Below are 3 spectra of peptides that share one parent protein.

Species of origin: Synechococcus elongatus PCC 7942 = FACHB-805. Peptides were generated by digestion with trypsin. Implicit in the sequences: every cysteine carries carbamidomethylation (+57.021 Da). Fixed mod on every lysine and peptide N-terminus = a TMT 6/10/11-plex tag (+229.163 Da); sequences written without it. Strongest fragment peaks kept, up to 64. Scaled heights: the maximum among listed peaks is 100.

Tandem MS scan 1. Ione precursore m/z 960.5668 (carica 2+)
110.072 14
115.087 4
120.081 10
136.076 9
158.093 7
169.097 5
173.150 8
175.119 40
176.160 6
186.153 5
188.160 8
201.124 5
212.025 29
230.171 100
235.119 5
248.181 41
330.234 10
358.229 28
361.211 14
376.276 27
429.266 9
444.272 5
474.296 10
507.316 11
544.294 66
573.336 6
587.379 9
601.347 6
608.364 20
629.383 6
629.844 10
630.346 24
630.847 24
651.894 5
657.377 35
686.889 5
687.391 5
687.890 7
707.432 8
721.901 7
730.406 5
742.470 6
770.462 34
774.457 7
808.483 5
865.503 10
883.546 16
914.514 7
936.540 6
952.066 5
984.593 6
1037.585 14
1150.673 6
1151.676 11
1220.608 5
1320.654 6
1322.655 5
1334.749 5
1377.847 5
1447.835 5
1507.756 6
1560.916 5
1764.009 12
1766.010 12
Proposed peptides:
- QADLLITAGTVTMK	99%
Assignments: 230.171: cleaved tag | 544.294: b3 | 657.377: b4 | 770.462: b5 | 358.229: b1 | 376.276: y1 | 608.364: y3 | 883.546: b6 | 1037.585: y8 | 507.316: y2 | 865.503: y6 | 330.234: a1 | 429.266: b2 | 707.432: y4 | 1150.673: y9 | 936.540: y7 | 984.593: b7 | 629.383: a4 | 742.470: a5 | 808.483: y5

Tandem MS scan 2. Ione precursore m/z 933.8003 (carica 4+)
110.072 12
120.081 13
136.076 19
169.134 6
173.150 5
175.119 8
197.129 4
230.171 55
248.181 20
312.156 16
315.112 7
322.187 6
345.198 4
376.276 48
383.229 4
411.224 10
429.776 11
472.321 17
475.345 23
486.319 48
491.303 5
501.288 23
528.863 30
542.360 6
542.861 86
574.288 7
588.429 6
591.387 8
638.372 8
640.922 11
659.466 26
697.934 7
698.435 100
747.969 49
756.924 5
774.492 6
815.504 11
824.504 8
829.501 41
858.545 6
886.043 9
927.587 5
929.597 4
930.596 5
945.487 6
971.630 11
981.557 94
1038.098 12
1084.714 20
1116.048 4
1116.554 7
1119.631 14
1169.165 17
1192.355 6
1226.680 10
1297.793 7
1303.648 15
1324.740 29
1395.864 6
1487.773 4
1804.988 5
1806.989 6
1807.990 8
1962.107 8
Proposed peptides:
- GVDKLLPVDVYIPGCPPRPEAIIDAIVK	99%
Assignments: 698.435: b9^2 | 981.557: y16^2 | 542.861: b6^2 | 230.171: cleaved tag | 747.969: b10^2 | 486.319: b5^2 | 376.276: y1 | 829.501: b11^2 | 1324.740: y22^2 | 659.466: y4 | 501.288: b3 | 475.345: y2 | 1084.714: b6 | 136.076: immonium Y | 1169.165: y19^2 | 312.156: internal PVD | 1119.631: y18^2 | 1038.098: y17^2 | 815.504: y13-H2O^2 | 971.630: b5 | 429.776: b4^2 | 640.922: b8^2 | 411.224: internal PVDV | 1226.680: y20^2 | 886.043: b12^2 | 824.504: y13^2 | 591.387: b7^2 | 1962.107: y16 | 574.288: internal PVDVY | 1297.793: y10 | 315.112: internal PGC | 774.492: y5 | 1395.864: b9 | 169.134: internal PV-CO | 588.429: y3 | 858.545: b4 | 197.129: internal PV

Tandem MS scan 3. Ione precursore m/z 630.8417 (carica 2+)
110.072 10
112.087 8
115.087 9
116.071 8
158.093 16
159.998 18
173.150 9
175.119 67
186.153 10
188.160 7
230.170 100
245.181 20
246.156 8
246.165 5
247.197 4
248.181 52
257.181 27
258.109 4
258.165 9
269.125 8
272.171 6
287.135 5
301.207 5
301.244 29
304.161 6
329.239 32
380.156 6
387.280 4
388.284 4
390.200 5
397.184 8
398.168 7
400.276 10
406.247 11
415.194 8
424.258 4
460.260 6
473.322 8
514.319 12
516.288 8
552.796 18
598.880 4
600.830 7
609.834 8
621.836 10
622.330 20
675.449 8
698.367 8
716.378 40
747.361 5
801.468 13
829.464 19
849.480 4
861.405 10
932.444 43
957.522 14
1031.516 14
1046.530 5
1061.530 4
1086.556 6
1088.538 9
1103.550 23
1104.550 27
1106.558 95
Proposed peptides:
- VANDSIQER	98%
Assignments: 230.170: cleaved tag | 175.119: y1 | 932.444: y8 | 716.378: b5 | 329.239: b1 | 301.244: a1 | 622.330: precursor-NH3^2 | 829.464: b6 | 158.093: y1-NH3 | 957.522: b7 | 801.468: a6 | 514.319: b3 | 861.405: y7 | 621.836: precursor-H2O^2 | 400.276: b2 | 415.194: y3-NH3 | 112.087: immonium R-NH3 | 698.367: b5-H2O | 1086.556: b8 | 304.161: y2 | 747.361: y6 | 287.135: y2-NH3

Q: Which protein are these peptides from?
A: NAD(P)H-quinone oxidoreductase subunit K (ndhK, Q31P08).

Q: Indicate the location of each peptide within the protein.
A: QADLLITAGTVTMK (80-93), GVDKLLPVDVYIPGCPPRPEAIIDAIVK (134-161), VANDSIQER (166-174).

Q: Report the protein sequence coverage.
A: 22% of the sequence (51 out of 235 residues).